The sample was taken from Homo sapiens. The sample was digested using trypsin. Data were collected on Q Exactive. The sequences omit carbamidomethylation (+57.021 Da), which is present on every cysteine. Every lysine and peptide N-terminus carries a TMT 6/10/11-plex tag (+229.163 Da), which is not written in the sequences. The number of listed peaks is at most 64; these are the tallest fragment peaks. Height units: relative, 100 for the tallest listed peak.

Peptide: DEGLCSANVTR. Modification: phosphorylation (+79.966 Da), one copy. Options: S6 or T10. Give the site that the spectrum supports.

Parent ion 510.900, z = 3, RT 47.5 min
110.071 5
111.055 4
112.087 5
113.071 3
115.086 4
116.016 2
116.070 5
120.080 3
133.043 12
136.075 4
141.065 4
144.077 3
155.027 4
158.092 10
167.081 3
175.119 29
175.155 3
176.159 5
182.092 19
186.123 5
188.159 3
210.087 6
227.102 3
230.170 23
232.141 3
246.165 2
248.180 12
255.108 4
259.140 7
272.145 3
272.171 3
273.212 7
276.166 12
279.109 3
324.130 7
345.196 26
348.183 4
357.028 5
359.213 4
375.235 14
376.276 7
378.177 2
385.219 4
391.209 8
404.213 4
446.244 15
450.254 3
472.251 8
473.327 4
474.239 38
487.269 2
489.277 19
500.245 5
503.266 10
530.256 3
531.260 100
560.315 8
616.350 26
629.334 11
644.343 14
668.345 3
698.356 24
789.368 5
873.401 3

Modified at S6: DEGLCS(+79.97)ANVTR. Supporting ion data: y2 at 276.166, y3 at 375.235 and y4 at 489.277. Fit: S6, not T10.

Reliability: 0.99
Labelled peaks: 112.087: imm. R-NH3 | 133.043: imm. C(cam) | 158.092: y1-NH3 | 175.119: y1 | 230.170: intact tag | 259.140: y2-NH3 | 272.145: y5-NH3 2+ | 276.166: y2 | 345.196: b1 | 375.235: y3 | 446.244: a2 | 472.251: y4-NH3 | 474.239: b2 | 489.277: y4 | 503.266: a3 | 531.260: b3 | 560.315: y5 | 616.350: a4 | 629.334: y6-H3PO4 | 644.343: b4 | 789.368: y7-H3PO4 | 873.401: b6-H3PO4